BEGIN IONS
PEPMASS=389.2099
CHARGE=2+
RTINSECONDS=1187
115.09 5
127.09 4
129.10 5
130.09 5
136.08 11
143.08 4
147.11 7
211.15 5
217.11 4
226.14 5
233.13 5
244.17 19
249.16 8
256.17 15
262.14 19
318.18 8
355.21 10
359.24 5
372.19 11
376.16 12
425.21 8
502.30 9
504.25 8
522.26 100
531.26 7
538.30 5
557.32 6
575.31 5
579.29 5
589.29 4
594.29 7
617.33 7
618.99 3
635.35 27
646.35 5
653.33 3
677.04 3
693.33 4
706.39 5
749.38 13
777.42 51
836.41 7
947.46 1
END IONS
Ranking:
#1 AAIPYDK: 99%
PTMs: none; Formula: C36H56N8O11; Precursor mass error: -2.1 ppm; Share of listed intensity explained: 59%; Bond coverage: 6 of 6; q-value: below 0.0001; Measured neutral mass: 776.405 Da; Residues the ladder does not order: none
What each peak is: 522.26 (y4); 777.42 (precursor); 635.35 (y5); 262.14 (y2); 256.17 (b3); 136.08 (immonium Y); 425.21 (y3); 504.25 (y4-18); 318.18 (y5(2+)); 617.33 (y5-18); 147.11 (y1); 706.39 (y6); 115.09 (a2); 143.08 (b2)

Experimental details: The digest was prepared with trypsin.